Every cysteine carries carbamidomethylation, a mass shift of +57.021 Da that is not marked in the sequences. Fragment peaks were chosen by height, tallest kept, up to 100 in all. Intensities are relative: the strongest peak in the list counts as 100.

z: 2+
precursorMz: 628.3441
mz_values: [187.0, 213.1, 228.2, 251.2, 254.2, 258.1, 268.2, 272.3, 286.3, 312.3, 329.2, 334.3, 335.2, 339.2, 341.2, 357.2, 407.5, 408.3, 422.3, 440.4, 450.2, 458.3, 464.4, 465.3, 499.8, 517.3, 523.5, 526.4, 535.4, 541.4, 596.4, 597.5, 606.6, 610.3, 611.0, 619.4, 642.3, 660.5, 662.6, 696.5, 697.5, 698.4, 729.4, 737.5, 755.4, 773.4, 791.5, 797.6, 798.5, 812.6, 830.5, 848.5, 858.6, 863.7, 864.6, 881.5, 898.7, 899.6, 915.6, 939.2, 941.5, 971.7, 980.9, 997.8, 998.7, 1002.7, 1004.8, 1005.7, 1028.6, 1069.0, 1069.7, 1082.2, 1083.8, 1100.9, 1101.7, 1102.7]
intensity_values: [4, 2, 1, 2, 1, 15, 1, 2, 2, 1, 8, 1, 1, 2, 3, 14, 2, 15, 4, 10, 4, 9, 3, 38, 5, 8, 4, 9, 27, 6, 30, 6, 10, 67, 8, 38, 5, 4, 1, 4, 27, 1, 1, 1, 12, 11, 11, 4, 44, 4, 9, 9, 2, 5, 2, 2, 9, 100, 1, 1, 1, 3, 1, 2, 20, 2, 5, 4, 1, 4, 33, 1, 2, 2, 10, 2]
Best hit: SVAVTTTMGPGVK(+8.01)
Certainty: very high, 99%
Next best: none
PTMs: a heavy SILAC label on K13; Error: +0.3 ppm; Intensity explained: 73%; Backbone bonds with an ion: 9 of 12; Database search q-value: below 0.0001; Observed mass: 1254.674 Da; Stretches of unproven order: S1-V2, P10-V12
Fragment annotation: {"408.3": "y4", "465.3": "y5", "596.4": "y6", "697.5": "y7", "798.5": "y8", "899.6": "y9", "450.2": "y9++", "998.7": "y10", "499.8": "y10++", "1069.7": "y11", "535.4": "y11++", "187.0": "b2", "258.1": "b3", "357.2": "b4", "458.3": "b5", "660.5": "b7", "791.5": "b8", "848.5": "b9", "1101.7": "b12", "526.4": "y11-H2O++", "339.2": "b4-H2O", "440.4": "b5-H2O", "541.4": "b6-H2O", "642.3": "b7-H2O", "773.4": "b8-H2O", "830.5": "b9-H2O", "329.2": "a4", "619.4": "precursor-H2O++", "597.5": "y6 M+1", "698.4": "y7 M+1", "1102.7": "b12 M+1"}

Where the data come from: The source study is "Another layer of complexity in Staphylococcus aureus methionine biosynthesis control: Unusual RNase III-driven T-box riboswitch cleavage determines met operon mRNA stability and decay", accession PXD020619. The sample is from Staphylococcus aureus subsp. aureus str. Newman. Recorded for this sample: strain: Newman; material: cells; medium: chemically defined medium without methionine; treatment: methionine addition after methionine deprivation; dose: 10 mM methionine. Cleavage enzyme: trypsin. Fragment m/z values are accurate only to about 0.5.